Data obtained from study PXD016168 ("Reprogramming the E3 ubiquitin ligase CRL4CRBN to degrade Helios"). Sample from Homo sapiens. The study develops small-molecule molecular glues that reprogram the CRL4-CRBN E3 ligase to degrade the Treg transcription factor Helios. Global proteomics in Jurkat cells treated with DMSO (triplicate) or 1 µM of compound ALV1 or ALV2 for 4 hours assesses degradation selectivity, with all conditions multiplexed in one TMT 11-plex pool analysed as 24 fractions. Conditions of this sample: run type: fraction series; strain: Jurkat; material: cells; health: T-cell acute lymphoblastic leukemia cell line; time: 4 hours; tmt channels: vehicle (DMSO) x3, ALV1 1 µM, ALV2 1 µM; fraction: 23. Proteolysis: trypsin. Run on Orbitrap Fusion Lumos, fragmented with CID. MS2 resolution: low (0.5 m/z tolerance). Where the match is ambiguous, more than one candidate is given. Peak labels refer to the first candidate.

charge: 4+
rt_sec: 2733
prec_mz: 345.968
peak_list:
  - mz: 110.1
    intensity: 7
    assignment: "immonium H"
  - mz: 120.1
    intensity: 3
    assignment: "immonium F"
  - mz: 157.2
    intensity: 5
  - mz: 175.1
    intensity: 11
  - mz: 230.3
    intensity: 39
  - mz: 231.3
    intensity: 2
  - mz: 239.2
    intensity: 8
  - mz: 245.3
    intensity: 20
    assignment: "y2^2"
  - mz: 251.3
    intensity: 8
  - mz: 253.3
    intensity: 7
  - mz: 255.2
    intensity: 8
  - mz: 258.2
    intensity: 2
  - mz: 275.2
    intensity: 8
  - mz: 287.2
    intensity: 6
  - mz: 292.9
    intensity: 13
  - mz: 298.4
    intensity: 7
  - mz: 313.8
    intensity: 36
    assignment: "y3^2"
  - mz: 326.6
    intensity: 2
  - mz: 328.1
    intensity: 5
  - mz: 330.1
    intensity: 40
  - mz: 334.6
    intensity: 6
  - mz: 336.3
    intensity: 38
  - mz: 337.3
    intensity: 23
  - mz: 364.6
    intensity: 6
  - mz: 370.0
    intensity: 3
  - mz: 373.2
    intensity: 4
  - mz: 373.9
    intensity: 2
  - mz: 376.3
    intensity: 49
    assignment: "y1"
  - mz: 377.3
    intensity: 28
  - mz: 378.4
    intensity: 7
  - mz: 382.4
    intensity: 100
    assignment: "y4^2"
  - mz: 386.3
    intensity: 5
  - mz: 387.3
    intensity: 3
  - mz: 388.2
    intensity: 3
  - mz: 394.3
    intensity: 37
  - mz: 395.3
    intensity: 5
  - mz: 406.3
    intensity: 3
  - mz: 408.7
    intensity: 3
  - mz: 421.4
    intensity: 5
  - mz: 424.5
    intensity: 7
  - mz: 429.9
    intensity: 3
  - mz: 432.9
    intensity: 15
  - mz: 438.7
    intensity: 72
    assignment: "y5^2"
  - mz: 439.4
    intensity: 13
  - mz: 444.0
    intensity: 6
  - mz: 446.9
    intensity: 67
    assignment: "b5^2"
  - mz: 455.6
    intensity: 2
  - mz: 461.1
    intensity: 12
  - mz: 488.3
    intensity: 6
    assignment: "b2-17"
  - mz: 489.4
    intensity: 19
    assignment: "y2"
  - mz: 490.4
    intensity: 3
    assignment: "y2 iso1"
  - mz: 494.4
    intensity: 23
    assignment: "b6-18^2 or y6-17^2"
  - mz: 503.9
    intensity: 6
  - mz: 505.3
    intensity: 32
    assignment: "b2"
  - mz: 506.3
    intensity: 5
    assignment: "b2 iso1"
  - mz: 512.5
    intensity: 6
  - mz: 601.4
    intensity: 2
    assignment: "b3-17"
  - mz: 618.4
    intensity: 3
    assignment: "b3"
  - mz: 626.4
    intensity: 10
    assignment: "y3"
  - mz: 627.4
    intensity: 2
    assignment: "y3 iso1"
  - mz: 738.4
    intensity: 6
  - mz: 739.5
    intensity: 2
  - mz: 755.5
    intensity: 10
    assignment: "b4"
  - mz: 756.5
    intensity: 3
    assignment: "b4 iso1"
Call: [TMT6plex]-FQLHHLK[TMT6plex] [secure, 99%]
Calculated monoisotopic mass: 1379.8443 Da; Intensity explained: 52%; Bond coverage: 5 of 6; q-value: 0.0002; Protein match: Transcription termination factor 2 (TTF2, Q9UNY4); Position in protein: 840-846; Protein's organism: Homo sapiens; Precursor neutral mass: 1379.843 Da; Stretches of unproven order: F1-Q2